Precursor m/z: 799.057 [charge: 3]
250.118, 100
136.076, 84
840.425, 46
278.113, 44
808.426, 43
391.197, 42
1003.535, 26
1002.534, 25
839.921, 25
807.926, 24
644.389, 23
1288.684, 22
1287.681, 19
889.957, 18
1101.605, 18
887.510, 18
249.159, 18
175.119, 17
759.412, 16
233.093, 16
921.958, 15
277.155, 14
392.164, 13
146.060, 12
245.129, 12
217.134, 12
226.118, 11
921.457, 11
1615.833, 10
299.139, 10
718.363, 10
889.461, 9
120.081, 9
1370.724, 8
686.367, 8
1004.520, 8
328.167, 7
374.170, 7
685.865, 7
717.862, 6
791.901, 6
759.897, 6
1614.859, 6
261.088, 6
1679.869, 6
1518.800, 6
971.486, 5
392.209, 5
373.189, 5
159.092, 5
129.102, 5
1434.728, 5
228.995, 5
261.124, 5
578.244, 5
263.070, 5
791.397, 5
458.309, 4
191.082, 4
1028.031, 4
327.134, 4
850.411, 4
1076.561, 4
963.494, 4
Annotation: y1 = 175.119, y4 = 458.309, y5 = 644.389, y6 = 759.412, y7 = 887.510, y8 = 1002.534, y9 = 1101.605, y10 = 1287.681, y11 = 1434.728, y11²⁺ = 717.862, y14²⁺ = 921.457, b2 = 278.113, b3 = 391.197, y11-CH4SO = 1370.724, y11-CH4SO²⁺ = 685.865, y14-CH4SO²⁺ = 889.461, b2-NH3 = 261.088, b3-H2O = 373.189, b3-NH3 = 374.170, a2 = 250.118, int(FP-CO) = 217.134, int(FP) = 245.129, int(YL-CO) = 249.159, int(PY) = 261.124, int(YL) = 277.155, F immonium = 120.081, Y immonium = 136.076, W immonium = 159.092, y11-CH4SO²⁺ isotope = 686.367, y11²⁺ isotope = 718.363, y14-CH4SO²⁺ isotope = 889.957, y14²⁺ isotope = 921.958, y8 isotope = 1003.535, y10 isotope = 1288.684
Assignment: NYLYFPYM(+15.99)WVDKDWALVR, probability 99%
Formula: C117H159N25O28S; Explained intensity: 67%; Cleavages seen: 12 of 17; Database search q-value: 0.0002

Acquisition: Conditions of this sample: organism: Metallosphaera javensis; material: whole cells; treatment: none (host monoculture). The protease used was trypsin. Precursors were fragmented using HCD; instrument: Orbitrap Exploris 480.